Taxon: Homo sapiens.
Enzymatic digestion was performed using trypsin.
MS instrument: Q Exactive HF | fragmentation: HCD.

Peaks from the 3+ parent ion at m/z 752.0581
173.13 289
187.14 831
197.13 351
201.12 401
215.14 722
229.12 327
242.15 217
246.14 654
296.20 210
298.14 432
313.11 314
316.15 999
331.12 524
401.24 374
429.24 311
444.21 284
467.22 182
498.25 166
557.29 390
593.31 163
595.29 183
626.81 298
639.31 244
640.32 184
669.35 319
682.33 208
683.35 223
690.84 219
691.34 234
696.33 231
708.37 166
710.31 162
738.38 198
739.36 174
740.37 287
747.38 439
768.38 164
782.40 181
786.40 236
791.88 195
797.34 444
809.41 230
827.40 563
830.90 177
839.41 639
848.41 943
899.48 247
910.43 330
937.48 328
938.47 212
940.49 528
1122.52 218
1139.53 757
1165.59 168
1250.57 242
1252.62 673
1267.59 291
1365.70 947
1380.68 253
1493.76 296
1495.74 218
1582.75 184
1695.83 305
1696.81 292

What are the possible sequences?
LSDLQTQLSHEIQSDVLTIN - almost certain, 99%

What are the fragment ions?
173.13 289 a2
187.14 831 int(LT-CO)
197.13 351 int(LT-H2O)
201.12 401 b2
215.14 722 int(LT)
229.12 327 y2-NH3
242.15 217 int(LQ)
246.14 654 y2
296.20 210 n/a
298.14 432 b3-H2O
313.11 314 int(QSD-H2O)
316.15 999 b3
331.12 524 int(QSD)
401.24 374 a4
429.24 311 b4
444.21 284 int(SDLQ)
467.22 182 int(LSHE)
498.25 166 n/a
557.29 390 b5
593.31 163 n/a
595.29 183 n/a
626.81 298 b11++
639.31 244 n/a
640.32 184 b6-H2O
669.35 319 n/a
682.33 208 n/a
683.35 223 b12++
690.84 219 n/a
691.34 234 n/a
696.33 231 n/a
708.37 166 n/a
710.31 162 n/a
738.38 198 b13-H2O++
739.36 174 n/a
740.37 287 n/a
747.38 439 b13++
768.38 164 b7-H2O
782.40 181 n/a
786.40 236 b7
791.88 195 n/a
797.34 444 n/a
809.41 230 n/a
827.40 563 n/a
830.90 177 n/a
839.41 639 b15-H2O++
848.41 943 b15++
899.48 247 b8
910.43 330 n/a
937.48 328 n/a
938.47 212 n/a
940.49 528 n/a
1122.52 218 n/a
1139.53 757 n/a
1165.59 168 n/a
1250.57 242 n/a
1252.62 673 b11
1267.59 291 n/a
1365.70 947 b12
1380.68 253 n/a
1493.76 296 b13
1495.74 218 n/a
1582.75 184 n/a
1695.83 305 b15
1696.81 292 n/a

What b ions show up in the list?
b2, b3, b4, b5, b7, b8, b11, b12, b13 and b15.

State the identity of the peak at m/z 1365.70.
That's b12 at m/z 1365.70, in other words the first 12 residues (LSDLQTQLSHEI), charge 1+.